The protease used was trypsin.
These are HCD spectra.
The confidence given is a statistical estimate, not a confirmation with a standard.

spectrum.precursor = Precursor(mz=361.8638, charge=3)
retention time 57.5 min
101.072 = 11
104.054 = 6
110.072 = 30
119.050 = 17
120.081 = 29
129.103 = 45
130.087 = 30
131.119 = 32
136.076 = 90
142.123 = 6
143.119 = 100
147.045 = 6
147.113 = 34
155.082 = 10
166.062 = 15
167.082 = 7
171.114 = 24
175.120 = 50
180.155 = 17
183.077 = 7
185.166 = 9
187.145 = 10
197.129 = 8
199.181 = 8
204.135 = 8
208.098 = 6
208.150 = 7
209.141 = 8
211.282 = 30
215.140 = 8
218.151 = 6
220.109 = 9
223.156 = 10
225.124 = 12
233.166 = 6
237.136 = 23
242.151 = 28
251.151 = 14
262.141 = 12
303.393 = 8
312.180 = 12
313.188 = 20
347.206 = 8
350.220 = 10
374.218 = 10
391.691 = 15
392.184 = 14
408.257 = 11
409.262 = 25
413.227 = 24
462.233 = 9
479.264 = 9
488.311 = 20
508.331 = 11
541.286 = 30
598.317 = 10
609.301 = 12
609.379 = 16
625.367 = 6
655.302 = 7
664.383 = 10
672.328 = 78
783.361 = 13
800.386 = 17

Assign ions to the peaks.
y1+ +R 175.120; y2+ +H 312.180; y3+ +T 413.227; y4+ +Q 541.286; y5+ +M 672.328; y6+ +Q 800.386; b2+ +AV 171.114; y4-H2O++ 262.141; y5-NH3+ 655.302; y6-NH3+ 783.361; y6-H2O++ 391.691; y6-NH3++ 392.184; a2+ 143.119; imm. Q 101.072; imm. M 104.054; imm. H 110.072

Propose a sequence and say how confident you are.
AVLQMQTHR - confident, 99%

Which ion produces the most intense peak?
The signal at m/z 143.119 is annotated a2+: the first 2 residues (AV), charge 1+, minus CO.

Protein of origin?
RH47216p (CG10220, A1Z9W2), residues 168 to 176.